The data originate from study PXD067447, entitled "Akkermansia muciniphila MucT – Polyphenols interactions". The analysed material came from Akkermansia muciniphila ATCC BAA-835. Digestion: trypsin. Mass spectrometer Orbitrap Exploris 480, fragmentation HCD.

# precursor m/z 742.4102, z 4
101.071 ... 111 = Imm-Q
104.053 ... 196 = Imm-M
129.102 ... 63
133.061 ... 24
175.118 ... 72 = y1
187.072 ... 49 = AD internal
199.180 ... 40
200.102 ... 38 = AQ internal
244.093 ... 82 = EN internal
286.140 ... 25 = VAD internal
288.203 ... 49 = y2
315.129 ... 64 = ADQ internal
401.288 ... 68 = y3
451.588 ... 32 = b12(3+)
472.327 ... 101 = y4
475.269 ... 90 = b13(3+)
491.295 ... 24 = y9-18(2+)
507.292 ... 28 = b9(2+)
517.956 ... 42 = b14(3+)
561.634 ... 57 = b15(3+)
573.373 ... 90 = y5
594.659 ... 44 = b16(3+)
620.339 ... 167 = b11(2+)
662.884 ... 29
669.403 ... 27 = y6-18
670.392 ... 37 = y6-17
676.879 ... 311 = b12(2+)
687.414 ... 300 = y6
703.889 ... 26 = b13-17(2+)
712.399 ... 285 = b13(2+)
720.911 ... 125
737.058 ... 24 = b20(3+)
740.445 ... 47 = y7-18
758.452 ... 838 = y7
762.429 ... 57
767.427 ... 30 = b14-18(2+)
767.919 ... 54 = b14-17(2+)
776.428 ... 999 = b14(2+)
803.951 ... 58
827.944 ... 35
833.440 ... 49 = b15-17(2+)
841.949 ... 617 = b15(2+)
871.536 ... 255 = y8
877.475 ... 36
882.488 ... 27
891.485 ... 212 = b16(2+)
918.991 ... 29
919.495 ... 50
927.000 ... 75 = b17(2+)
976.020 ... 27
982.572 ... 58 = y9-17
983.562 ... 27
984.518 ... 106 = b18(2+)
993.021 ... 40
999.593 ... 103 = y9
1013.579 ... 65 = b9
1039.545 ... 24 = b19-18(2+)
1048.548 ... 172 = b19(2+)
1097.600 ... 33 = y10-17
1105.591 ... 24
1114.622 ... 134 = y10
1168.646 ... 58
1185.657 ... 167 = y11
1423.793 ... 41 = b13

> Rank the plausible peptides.
  KLSALRTENPELAQMVADQIANTALLR (99%)

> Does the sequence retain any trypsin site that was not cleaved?
Missed cleavages: 2; C-terminal to K1 and R6.